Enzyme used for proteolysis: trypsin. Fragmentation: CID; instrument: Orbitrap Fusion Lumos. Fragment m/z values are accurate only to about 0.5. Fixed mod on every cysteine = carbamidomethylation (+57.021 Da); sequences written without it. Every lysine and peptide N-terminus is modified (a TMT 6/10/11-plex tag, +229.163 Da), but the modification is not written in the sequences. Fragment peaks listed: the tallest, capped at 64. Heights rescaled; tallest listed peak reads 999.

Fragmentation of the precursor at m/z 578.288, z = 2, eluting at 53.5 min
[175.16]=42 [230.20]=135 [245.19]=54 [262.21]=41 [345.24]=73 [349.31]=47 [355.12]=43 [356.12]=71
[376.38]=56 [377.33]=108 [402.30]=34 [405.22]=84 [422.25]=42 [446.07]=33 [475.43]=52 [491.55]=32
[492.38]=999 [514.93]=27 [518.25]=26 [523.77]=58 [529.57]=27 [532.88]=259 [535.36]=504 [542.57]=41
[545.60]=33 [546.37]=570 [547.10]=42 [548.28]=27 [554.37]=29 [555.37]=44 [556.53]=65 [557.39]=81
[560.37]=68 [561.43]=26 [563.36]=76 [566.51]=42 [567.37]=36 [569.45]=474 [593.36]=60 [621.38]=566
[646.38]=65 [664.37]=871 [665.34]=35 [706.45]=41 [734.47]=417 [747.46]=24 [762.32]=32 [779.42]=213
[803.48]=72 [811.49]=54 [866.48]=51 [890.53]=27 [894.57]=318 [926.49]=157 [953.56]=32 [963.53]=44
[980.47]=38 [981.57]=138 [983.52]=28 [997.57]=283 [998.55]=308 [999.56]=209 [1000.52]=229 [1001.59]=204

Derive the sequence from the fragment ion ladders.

Precursor (2+) at m/z 578.288: neutral mass 1154.561 Da.

In the y series, reading runs from the C-terminus and begins at water plus a proton (19.018):
y1 175.16: +156.14 = R
y2 262.21: +87.05 = S
y3 422.25: +160.04 = C(+57.02)
y4 535.36: +113.11 = L/I
y5 664.37: +129.01 = E
y6 779.42: +115.05 = D
Last y ion to MH+: 376.15 = F with the terminal +229.16

b ladder, read from the N-terminal end, beginning with a proton (1.007):
b1 377.33: +376.32 = F with the terminal +229.16
b2 492.38: +115.05 = D
b3 621.38: +129.00 = E
b4 734.47: +113.09 = L/I
b5 894.57: +160.10 = C(+57.02)
b6 981.57: +87.00 = S
Delta (MH+ - H2O - last b): 155.99 = R

This spectrum was matched to FDELCSR, which has a computed mass of 1154.559 Da. The masses do not tell L from I, so that choice is not read from the ladders.

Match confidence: 99%
Peak labels: 175.16 [y1], 245.19 [y2-NH3], 262.21 [y2], 349.31 [a1], 377.33 [b1], 405.22 [y3-NH3], 422.25 [y3], 492.38 [b2], 518.25 [y4-NH3], 535.36 [y4], 569.45 [prec-H2O(2+)], 593.36 [a3], 621.38 [b3], 646.38 [y5-H2O], 664.37 [y5], 665.34 [y5 13C], 706.45 [a4], 734.47 [b4], 762.32 [y6-NH3], 779.42 [y6], 866.48 [a5], 894.57 [b5], 953.56 [a6], 963.53 [b6-H2O], 981.57 [b6]